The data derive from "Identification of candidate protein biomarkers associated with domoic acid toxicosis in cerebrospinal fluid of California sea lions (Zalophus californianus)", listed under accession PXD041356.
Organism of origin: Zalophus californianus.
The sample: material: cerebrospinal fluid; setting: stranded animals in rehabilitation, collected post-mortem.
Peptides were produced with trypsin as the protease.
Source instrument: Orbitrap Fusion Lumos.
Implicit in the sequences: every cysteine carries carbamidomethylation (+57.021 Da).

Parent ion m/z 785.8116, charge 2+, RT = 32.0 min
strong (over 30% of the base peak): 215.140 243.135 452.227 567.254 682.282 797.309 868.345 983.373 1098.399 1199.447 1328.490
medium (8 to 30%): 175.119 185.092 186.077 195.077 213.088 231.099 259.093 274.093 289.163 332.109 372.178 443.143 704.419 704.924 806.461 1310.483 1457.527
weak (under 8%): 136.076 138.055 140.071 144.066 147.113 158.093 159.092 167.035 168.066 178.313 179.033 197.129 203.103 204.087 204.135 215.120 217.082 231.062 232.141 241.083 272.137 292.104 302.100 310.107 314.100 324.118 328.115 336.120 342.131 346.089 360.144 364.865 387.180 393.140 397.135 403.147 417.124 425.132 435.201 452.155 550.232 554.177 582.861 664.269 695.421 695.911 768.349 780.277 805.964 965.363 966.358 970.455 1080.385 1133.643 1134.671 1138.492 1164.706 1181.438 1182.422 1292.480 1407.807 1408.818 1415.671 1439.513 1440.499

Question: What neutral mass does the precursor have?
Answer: By the relation M = (m/z − 1.00728) × 2, M is 1569.609 Da.

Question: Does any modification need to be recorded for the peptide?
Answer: No reportable modification.

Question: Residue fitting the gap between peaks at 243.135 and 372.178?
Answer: Spacing 129.043 -> glutamate (E), residue mass 129.043.

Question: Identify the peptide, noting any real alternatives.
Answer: {"LEETDDADDDYGGR": 0.99}

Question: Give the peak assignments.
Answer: imm Y 136.08 | y1-NH3 158.09 | y1 175.12 | int. ET-CO 203.10 | int. ET-H2O 213.09 | a2 215.14 | int. TD 217.08 | int. DD 231.06 | int. ET 231.10 | y2 232.14 | int. EE-H2O 241.08 | b2 243.14 | int. EE 259.09 | y3-NH3 272.14 | y3 289.16 | int. DDA 302.10 | int. TDD-H2O 314.10 | int. TDD 332.11 | int. DYG 336.12 | int. EET-H2O 342.13 | int. DDD 346.09 | int. EET 360.14 | b3 372.18 | int. DYGG 393.14 | int. TDDA 403.15 | int. DDAD 417.12 | y4-NH3 435.20 | y4 452.23 | y5-NH3 550.23 | y5 567.25 | y6-H2O 664.27 | y6 682.28 | y7-NH3 780.28 | y7 797.31 | y8 868.35 | y9-H2O 965.36 | y9 983.37 | y10-H2O 1080.39 | y10 1098.40 | y11-H2O 1181.44 | y11-NH3 1182.42 | y11 1199.45 | y12-H2O 1310.48 | y12 1328.49 | y13-H2O 1439.51 | y13-NH3 1440.50 | y13 1457.53

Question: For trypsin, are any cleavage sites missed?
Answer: Missed cleavages: none.

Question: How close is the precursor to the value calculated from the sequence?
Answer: The calculated m/z comes out at 785.8106, for an error of +1.2 ppm.